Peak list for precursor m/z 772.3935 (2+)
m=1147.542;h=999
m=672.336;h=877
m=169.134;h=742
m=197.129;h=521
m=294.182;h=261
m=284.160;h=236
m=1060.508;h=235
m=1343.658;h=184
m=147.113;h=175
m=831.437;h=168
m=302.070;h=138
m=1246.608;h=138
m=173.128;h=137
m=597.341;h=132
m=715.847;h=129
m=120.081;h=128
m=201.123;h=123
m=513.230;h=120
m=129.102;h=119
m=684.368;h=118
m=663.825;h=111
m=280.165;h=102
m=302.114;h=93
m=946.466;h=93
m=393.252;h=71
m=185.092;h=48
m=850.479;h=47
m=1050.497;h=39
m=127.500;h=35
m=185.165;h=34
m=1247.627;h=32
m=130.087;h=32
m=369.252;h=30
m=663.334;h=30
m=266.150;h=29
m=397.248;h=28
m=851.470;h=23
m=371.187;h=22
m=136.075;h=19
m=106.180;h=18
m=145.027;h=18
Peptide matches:
  ISPVSNDFSGFVFK | secure
Mods: none
Formula: C73H106N16O21
Calculated monoisotopic mass: 1542.7718 Da
Error: +0.4 ppm
Matched intensity: 92%
Backbone bonds with an ion: 12 of 13
Protein: Peptide chain release factor 3 (prfC, A0A3S6QVM1)
Organism: Liquorilactobacillus hordei
Observed mass: 1542.772 Da
Peak annotations: 120.081 = immonium F; 129.102 = y_1-H2O; 130.087 = y_1-NH3; 147.113 = y_1; 169.134 = PV-CO internal; 173.128 = a_2; 185.092 = SP internal; 197.129 = PV internal; 201.123 = b_2; 266.150 = SPV-H2O internal; 280.165 = b_3-H2O; 284.160 = SPV internal; 294.182 = y_2; 369.252 = a_4; 393.252 = y_3; 397.248 = b_4; 513.230 = PVSND internal; 597.341 = y_5; 663.334 = y_12-H2O^2; 663.825 = y_12-NH3^2; 672.336 = y_12^2; 684.368 = y_6; 715.847 = y_13^2; 831.437 = y_7; 946.466 = y_8; 1060.508 = y_9; 1147.542 = y_10; 1246.608 = y_11; 1343.658 = y_12

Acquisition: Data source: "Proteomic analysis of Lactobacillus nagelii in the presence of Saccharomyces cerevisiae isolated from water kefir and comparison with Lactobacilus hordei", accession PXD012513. Sample conditions: organism: Liquorilactobacillus hordei; strain: TMW 1.1822; material: whole culture cells; treatment: none (single culture); time: 10 hour; medium: water kefir medium. Digest: trypsin. Setup: Q Exactive HF, HCD.